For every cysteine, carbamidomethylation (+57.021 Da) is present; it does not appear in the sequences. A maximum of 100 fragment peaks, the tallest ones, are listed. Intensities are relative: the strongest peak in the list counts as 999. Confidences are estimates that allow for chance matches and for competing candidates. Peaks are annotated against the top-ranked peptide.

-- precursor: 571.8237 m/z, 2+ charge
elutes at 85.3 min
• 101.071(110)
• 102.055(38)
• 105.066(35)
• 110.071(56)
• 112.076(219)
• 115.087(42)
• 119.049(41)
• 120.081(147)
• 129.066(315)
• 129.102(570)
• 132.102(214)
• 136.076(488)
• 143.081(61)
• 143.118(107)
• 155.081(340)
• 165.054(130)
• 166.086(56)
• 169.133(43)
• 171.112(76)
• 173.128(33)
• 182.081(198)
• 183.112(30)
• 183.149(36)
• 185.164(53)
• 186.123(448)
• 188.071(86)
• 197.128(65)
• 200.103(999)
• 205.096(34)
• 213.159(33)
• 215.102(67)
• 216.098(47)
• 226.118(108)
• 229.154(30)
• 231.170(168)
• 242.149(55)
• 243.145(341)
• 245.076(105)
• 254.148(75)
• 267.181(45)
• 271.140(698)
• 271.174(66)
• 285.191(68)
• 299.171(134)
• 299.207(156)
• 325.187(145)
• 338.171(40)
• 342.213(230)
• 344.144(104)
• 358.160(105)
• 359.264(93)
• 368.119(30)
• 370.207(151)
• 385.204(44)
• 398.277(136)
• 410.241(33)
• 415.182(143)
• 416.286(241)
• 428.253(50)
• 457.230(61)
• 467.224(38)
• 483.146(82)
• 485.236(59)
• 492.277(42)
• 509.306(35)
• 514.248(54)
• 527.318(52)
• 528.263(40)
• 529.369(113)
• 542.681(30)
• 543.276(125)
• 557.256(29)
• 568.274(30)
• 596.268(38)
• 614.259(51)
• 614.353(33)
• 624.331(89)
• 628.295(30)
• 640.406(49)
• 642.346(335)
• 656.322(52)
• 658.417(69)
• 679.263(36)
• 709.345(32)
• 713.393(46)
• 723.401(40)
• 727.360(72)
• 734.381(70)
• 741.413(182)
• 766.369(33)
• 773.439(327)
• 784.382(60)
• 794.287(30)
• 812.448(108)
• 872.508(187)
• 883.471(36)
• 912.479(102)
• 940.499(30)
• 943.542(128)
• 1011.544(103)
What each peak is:
132.102	y1 +L
231.170	y2 +V
359.264	y3 +K
416.286	y4 +G
529.369	y5 +L
658.417	y6 +E
773.439	y7 +D
872.508	y8 +V
943.542	y9 +A
129.066	b2 +AG
200.103	b3 +A
271.140	b4 +A
370.207	b5 +V
485.236	b6 +D
727.360	b8 +EL
784.382	b9 +G
912.479	b10 +K
1011.544	b11 +V
213.159	y2-H2O
398.277	y4-H2O
640.406	y6-H2O
467.224	b6-H2O
596.268	b7-H2O
709.345	b8-H2O
766.369	b9-H2O
101.071	a2
243.145	a4
342.213	a5
242.149	int AAV
285.191	int GKV
299.171	int GAAV
299.207	int LGK
344.144	int VDE
358.160	int DEL
415.182	int AVDE
457.230	int VDEL
102.055	imm E
Peptide matches:
#1 AGAAVDELGKVL, near certain, 99%
Calculated monoisotopic mass: 1141.6343 Da; Mass error: -1.3 ppm; Explained intensity: 50%; Cleavages seen: 10 of 11; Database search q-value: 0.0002; Protein: Phosphatidylethanolamine-binding protein 1 (PEBP1, P30086); Residues: 30-41; Species: Homo sapiens; Observed mass: 1141.633 Da

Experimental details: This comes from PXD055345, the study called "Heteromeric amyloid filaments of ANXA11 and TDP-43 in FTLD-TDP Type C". Sample source (organism): Homo sapiens. The sample: material: prefrontal cortex, sarkosyl-insoluble filament extract; clinical group: FTLD-TDP type C; extract: sarkosyl-insoluble, chymotrypsin digest; fraction: 2. The digesting enzyme was chymotrypsin. Precursors were fragmented using HCD; instrument: Q Exactive Plus.